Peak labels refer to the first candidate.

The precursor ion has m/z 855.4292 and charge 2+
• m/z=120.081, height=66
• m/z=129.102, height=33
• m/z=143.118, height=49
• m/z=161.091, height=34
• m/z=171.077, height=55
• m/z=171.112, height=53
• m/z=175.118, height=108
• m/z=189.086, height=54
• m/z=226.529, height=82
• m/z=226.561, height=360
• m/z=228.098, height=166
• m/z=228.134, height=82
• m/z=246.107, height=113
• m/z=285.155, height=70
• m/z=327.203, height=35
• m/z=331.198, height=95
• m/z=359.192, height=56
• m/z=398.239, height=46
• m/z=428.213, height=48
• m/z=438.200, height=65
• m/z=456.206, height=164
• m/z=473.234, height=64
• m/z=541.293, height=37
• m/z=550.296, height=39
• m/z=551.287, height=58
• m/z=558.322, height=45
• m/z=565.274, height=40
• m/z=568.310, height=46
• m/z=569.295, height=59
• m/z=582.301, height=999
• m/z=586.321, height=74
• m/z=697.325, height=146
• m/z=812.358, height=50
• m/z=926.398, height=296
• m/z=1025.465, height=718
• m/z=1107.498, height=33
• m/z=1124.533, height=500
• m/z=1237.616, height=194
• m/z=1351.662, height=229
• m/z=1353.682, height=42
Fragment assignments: 120.081: F immonium | 143.118: internal GL-CO | 161.091: a2 | 171.077: b2-H2O | 171.112: internal GL | 175.118: y1 | 189.086: b2 | 228.098: b3-H2O | 228.134: internal LN | 246.107: b3 | 285.155: internal GLN | 327.203: internal NLV | 331.198: a4 | 359.192: b4 | 398.239: internal GLNL | 428.213: internal VVND | 456.206: b5-NH3 | 473.234: b5 | 558.322: a6 | 565.274: y4-NH3 | 568.310: b6-H2O | 569.295: b6-NH3 | 582.301: y4 | 586.321: b6 | 697.325: y5 | 812.358: y6 | 926.398: y7 | 1025.465: y8 | 1107.498: y9-NH3 | 1124.533: y9 | 1237.616: y10 | 1351.662: y11
Candidates, best first: {"STGLNLVVNDDPFYR": 0.99}
Chemical formula: C76H116N20O25; Mass error: +1.1 ppm; Explained intensity: 87%; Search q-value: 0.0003; Source protein: Carbohydrate ABC transporter permease (CBS1_09110, A0AAE5XDI3); Precursor neutral mass: 1708.844 Da; Order taken from the database: S1-T2, P12-Y14

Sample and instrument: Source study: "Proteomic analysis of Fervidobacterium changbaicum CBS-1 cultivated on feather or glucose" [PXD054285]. The sample derives from Fervidobacterium changbaicum. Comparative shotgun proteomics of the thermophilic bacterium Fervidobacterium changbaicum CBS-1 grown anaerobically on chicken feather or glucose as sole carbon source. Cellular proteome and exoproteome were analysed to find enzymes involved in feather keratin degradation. Bead-beating protein extraction, short SDS-PAGE migration, single band excision, cysteine alkylation, trypsin digestion; Exploris 480 data-dependent acquisition, label-free spectral counting. Conditions of this sample: strain: CBS-1; genome: CP026721. The digesting enzyme was trypsin. Note that the instrument was Orbitrap Exploris 480.